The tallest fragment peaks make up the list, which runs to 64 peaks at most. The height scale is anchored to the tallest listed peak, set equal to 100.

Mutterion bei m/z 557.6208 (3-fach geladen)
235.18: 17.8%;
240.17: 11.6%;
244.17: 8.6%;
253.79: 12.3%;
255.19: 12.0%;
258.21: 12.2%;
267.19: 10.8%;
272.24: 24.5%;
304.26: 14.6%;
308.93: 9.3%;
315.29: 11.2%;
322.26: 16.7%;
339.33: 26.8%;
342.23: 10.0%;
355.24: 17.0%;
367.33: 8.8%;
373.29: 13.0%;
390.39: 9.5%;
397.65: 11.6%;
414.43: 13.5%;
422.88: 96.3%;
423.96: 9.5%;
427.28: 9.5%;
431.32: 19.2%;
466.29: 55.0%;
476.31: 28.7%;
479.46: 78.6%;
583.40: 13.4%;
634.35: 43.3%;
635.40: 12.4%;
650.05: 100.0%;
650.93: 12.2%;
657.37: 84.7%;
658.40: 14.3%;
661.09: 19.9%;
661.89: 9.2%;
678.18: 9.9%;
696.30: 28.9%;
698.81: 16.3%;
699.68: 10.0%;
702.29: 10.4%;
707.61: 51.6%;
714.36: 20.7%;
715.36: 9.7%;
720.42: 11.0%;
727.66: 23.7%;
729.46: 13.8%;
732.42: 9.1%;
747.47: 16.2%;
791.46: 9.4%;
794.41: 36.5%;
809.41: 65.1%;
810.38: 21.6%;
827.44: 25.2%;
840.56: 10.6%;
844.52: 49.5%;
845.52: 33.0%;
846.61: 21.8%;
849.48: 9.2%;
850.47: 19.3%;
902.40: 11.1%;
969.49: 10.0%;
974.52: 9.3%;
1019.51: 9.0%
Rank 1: EKDPEDIPLQPHPR
Estimated probability: 99%
Lower-ranked matches: none close
Modified residues: none | Calculated mass: 1669.8424 Da | Precursor mass error: -1.1 ppm | Cleavages seen: 8 of 13 | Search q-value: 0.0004 | From protein: TIGR03545 family protein (B9G79_04545, A0A1Z3N5Z5) | Protein positions: 347-360 | Organism: Bdellovibrio bacteriovorus | Residues whose order the peaks leave open: E1-K2, P4-D6, P11-H12, P13-R14
Ion assignments:
- 240.17: b_2-18
- 253.79: y_4^2
- 255.19: y_2-17
- 258.21: b_2
- 272.24: y_2
- 355.24: b_3-18
- 373.29: b_3
- 414.43: b_7^2
- 422.88: y_7^2
- 479.46: y_8^2
- 583.40: b_10^2
- 634.35: y_5
- 635.40: y_5 isotope
- 650.05: y_11^2
- 696.30: b_6-18
- 707.61: y_12^2
- 714.36: b_6
- 715.36: b_6 isotope
- 729.46: y_6-18
- 747.47: y_6
- 809.41: b_7-18
- 810.38: b_7-18 isotope
- 827.44: b_7
- 844.52: y_7
- 845.52: y_7 isotope
- 1019.51: b_9-18

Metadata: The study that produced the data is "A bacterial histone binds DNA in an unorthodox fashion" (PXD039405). Sample conditions: organism: Bdellovibrio bacteriovorus; material: cells; extract: sucrose gradient top fraction (soluble cytosolic proteins); method: LTQ Orbitrap Velos, CID, 120 min stepped gradient. The proteins were cleaved with trypsin. Fragmentation was done with CID. Fragment masses are of low resolution, good to about 0.5 m/z.